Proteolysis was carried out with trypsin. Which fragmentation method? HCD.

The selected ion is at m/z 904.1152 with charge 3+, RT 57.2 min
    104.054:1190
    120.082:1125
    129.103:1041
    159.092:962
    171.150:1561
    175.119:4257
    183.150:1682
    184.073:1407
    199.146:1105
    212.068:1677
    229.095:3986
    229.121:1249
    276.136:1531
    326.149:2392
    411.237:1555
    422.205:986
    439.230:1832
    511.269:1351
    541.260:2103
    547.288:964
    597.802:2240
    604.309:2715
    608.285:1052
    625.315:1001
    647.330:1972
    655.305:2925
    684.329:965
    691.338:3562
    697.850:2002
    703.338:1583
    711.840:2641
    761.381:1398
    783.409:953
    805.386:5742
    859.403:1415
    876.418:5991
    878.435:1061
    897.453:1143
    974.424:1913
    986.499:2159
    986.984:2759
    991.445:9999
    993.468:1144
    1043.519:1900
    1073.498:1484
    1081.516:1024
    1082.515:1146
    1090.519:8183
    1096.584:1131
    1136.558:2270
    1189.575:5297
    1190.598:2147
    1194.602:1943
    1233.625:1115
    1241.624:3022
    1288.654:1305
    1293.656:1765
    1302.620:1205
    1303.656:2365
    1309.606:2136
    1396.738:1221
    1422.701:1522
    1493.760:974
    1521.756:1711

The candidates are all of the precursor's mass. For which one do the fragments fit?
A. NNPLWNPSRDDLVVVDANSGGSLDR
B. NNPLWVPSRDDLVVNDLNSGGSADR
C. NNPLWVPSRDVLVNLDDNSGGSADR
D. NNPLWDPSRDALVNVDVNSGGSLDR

Final answer: A, NNPLWNPSRDDLVVVDANSGGSLDR. Totals of matched b and y ions: 25 for A, 10 for B, 8 for C and 13 for D.

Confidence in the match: 99%
Interpreted peaks: [(991.445, "y10+"), (1090.519, "y11+"), (876.418, "y9+"), (805.386, "y8+"), (1189.575, "y12+"), (175.119, "y1+"), (229.095, "b2+"), (691.338, "y7+"), (1241.624, "y23++"), (655.305, "b11++"), (604.309, "y6+"), (711.840, "b12++"), (326.149, "b3+"), (1136.558, "y21++"), (986.499, "y19++"), (1309.606, "b11+"), (974.424, "y10-NH3+"), (1043.519, "y20++"), (439.230, "b4+"), (1521.756, "b13+"), (212.068, "b2-NH3+"), (703.338, "b12-NH3++"), (171.150, "internal VV-CO"), (411.237, "a4+"), (1422.701, "b12+"), (1073.498, "y11-NH3+"), (859.403, "y9-NH3+"), (761.381, "b13++"), (511.269, "internal NPLW"), (1288.654, "y13+"), (229.121, "internal DL"), (1082.515, "b20++"), (199.146, "internal VV"), (608.285, "b5-NH3+"), (625.315, "b5+"), (422.205, "b4-NH3+"), (1493.760, "a13+"), (547.288, "y5+"), (159.092, "immonium W")]